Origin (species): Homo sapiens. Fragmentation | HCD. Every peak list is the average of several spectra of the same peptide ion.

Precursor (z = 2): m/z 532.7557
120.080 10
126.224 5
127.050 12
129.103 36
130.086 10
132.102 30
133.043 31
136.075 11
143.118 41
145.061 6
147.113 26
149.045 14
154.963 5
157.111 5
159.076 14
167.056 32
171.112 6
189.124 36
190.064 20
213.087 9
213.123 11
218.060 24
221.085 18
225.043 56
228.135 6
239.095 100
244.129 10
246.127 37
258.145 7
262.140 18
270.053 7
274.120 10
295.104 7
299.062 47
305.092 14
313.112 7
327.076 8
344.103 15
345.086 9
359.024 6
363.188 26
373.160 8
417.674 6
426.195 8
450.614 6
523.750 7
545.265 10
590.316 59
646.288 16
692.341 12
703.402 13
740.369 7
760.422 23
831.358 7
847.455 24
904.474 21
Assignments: 129.103 is y1-H2O | 130.086 is y1-NH3 | 133.043 is a1 | 147.113 is y1 | 190.064 is a2 | 218.060 is b2 | 228.135 is GLG internal | 244.129 is y2-H2O | 258.145 is y5-H2O(2+) | 262.140 is y2 | 305.092 is b3 | 344.103 is b4-H2O | 363.188 is y3 | 523.750 is p-H2O(2+) | 590.316 is y6 | 703.402 is y7 | 760.422 is y8 | 847.455 is y9 | 904.474 is y10
Candidate sequences:
#1 C(cam)GSGLGGLTDK (prob. 99%)
Share of listed intensity explained: 38%
Stretches of unproven order: G6-L8